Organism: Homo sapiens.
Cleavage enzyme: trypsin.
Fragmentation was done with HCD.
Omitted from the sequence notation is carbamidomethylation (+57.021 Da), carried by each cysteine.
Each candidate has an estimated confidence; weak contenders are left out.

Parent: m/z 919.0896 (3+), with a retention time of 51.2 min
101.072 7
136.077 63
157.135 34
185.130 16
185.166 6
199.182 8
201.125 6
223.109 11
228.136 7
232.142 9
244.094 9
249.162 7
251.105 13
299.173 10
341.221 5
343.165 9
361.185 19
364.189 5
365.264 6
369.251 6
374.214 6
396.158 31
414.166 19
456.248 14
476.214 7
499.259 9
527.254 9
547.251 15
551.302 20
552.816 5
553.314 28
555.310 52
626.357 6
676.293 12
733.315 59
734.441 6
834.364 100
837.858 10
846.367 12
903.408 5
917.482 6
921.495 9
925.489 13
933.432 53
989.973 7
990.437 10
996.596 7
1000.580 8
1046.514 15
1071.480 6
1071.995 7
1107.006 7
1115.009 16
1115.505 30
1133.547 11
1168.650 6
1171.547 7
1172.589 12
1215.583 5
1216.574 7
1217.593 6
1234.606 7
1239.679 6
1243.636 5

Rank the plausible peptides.
YSYISYSNNKDGETSLVTGEADEGR
Estimated confidence: 99%

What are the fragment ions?
136.077 Imm-Y
201.125 int IS
223.109 a2+
232.142 y2+
251.105 b2+
361.185 y3+
364.189 int SYI
396.158 b3-H2O+
414.166 b3+
476.214 y4+
499.259 a4+
527.254 b4+
547.251 y5+
676.293 y6+
733.315 y7+
834.364 y8+
846.367 b7-H2O+
903.408 b16-NH3++
933.432 y9+
1046.514 y10+
1071.480 y20++
1115.009 y21++
1115.505 y21++ iso1
1133.547 y11+
1171.547 y22++
1216.574 y12-H2O+
1234.606 y12+

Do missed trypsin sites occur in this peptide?
missed=1; after K10.

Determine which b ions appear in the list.
b2, b3 and b4.

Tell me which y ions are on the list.
y2, y3, y4, y5, y6, y7, y8, y9, y10, y11, y12, y20, y21 and y22.